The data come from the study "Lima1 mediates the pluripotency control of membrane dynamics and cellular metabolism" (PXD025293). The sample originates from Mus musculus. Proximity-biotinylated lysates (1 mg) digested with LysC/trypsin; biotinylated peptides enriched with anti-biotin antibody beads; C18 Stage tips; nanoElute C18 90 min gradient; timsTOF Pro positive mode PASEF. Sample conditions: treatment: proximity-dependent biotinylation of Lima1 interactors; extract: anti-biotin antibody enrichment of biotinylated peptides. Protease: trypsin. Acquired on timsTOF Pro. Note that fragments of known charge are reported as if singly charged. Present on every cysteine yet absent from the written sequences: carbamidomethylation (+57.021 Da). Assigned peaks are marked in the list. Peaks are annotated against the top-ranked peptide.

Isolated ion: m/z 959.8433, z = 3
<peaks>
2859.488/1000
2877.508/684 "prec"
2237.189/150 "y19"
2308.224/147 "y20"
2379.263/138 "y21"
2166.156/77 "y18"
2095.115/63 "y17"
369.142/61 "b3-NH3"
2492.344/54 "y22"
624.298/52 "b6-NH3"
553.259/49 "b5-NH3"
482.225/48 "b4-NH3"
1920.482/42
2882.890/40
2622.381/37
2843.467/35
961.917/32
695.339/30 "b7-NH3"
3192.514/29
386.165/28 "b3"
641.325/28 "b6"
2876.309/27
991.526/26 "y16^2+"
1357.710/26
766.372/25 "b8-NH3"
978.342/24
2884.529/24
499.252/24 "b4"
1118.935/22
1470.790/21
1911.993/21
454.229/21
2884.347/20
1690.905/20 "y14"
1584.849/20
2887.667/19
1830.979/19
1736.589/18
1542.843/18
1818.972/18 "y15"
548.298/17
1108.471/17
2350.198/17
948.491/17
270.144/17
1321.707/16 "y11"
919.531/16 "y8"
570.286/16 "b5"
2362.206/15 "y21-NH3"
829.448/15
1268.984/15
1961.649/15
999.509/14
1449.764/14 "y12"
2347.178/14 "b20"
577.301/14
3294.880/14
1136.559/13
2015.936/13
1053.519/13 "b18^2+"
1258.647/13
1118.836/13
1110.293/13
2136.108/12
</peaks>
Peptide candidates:
#1 QQELAAAALYQQLQHQHFLQLVGSR	99%
PTMs: none | Elemental formula: C128H201N39O37 | Theoretical neutral mass: 2876.5046 Da | Error: +1.2 ppm | Share of listed intensity explained: 51% | From protein: GRB10-interacting GYF protein 1 (Gigyf1, Q99MR1) | Species: Mus musculus | Observed mass: 2876.508 Da